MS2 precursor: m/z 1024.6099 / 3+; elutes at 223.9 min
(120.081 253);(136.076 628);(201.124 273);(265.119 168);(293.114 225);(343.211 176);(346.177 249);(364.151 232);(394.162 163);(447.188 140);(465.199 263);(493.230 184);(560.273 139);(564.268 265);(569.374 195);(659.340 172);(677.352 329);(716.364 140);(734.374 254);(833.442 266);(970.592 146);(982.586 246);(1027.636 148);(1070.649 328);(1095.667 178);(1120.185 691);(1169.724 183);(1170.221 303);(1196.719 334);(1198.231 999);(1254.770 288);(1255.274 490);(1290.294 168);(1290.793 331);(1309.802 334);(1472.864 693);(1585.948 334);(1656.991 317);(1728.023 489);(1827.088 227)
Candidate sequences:
* VTYEALGVVSLLVAAIYLTLYHLLLAPR, high
Modified residues: none; Formula: C148H239N33O37; Bond coverage: 19 of 27; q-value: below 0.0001; Taxon: Bombyx mori; Observed mass: 3070.808 Da; Order not fixed by the main ion series: V1-T2, Y3-E4, S10-L11, Y21-L23, A26-R28
Annotation:
(120.081 253) none;(136.076 628) immonium Y;(201.124 273) b2;(265.119 168) internal TY;(293.114 225) internal YE;(343.211 176) y3;(346.177 249) b3-H2O;(364.151 232) internal YEA;(394.162 163) internal TYE;(447.188 140) none;(465.199 263) internal TYEA;(493.230 184) b4;(560.273 139) none;(564.268 265) b5;(569.374 195) y5;(659.340 172) b6-H2O;(677.352 329) b6;(716.364 140) b7-H2O;(734.374 254) b7;(833.442 266) b8;(970.592 146) y17^2;(982.586 246) y8;(1027.636 148) none;(1070.649 328) y19^2;(1095.667 178) y9;(1120.185 691) y20^2;(1169.724 183) y21^2;(1170.221 303) y21^2 isotope;(1196.719 334) y10;(1198.231 999) y22^2;(1254.770 288) y23^2;(1255.274 490) y23^2 isotope;(1290.294 168) y24^2;(1290.793 331) y24^2 isotope;(1309.802 334) y11;(1472.864 693) y12;(1585.948 334) y13;(1656.991 317) y14;(1728.023 489) y15;(1827.088 227) y16

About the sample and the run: The specimen is from Bombyx mori. Recorded for this sample: extract: HILIC glycopeptide enrichment, trypsin in-solution digest. Digestion of the proteins employed trypsin. Acquired on Q Exactive HF with HCD.